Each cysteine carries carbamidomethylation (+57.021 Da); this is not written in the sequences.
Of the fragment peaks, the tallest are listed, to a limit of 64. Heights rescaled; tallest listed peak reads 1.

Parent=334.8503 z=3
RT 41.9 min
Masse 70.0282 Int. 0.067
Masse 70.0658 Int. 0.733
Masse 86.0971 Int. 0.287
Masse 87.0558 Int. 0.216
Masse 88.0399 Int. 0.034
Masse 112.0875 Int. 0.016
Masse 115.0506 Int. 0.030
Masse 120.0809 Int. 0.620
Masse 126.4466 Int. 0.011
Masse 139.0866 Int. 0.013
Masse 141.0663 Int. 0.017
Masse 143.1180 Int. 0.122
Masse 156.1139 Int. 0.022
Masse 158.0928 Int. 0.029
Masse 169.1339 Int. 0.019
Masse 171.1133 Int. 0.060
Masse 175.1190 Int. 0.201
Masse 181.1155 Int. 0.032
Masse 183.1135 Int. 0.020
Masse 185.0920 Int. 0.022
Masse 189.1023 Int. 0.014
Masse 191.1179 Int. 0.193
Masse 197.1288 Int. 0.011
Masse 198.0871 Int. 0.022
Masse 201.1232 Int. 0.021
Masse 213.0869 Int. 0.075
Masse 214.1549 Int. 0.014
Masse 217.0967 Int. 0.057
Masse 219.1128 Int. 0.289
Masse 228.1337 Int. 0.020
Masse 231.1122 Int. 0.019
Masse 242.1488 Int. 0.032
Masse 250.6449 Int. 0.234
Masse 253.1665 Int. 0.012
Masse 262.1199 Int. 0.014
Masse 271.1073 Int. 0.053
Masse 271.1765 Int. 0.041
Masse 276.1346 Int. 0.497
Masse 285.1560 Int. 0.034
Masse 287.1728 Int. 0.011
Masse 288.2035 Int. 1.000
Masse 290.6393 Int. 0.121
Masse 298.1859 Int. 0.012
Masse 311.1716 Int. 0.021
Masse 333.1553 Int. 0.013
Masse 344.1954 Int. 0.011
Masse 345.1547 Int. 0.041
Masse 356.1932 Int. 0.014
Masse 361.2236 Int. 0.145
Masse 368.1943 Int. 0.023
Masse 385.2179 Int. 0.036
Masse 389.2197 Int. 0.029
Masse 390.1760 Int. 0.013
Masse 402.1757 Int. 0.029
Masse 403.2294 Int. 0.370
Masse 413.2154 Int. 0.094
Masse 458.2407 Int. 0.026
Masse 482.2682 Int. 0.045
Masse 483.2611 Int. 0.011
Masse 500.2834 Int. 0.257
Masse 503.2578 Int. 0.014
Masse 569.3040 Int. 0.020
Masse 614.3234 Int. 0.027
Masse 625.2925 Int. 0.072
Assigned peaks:
175.1190  y1 +R
288.2035  y2 +I
403.2294  y3 +D
500.2834  y4 +P
250.6449  y4++
614.3234  y5 +N
219.1128  b2 +FA
276.1346  b3 +G
389.2197  b4 +L
503.2578  b5 +N
158.0928  y1-NH3
271.1765  y2-NH3
385.2179  y3-H2O
482.2682  y4-H2O
483.2611  y4-NH3
191.1179  a2
361.2236  a4
143.1180  int. GL-CO
171.1133  int. GL
185.0920  int. PD-CO
213.0869  int. PD
228.1337  int. LN
242.1488  int. AGL
285.1560  int. GLN
356.1932  int. AGLN
70.0658  immonium P
86.0971  immonium L/I
87.0558  immonium N
88.0399  immonium D
112.0875  immonium R-NH3
120.0809  immonium F
Putative peptide: FAGLNPDIR, probability 99%
Mods: none | Molecular formula: C45H71N13O13 | Precursor mass error: -0.4 ppm | Matched intensity: 85% | Cleavages seen: 7 of 8 | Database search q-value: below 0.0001 | Neutral mass: 1001.529 Da | Residues whose order the peaks leave open: F1-A2

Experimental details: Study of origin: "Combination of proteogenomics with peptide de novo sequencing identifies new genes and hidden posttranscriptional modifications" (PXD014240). Sample organism: Sordaria macrospora. Conditions of this sample: strain: R19027 (wild type); genotype: wild type; genome: PRJNA391581; material: mycelium; time: 7 days; medium: BMM liquid medium; method: trypsin digestion, pH 8. Digestion: trypsin.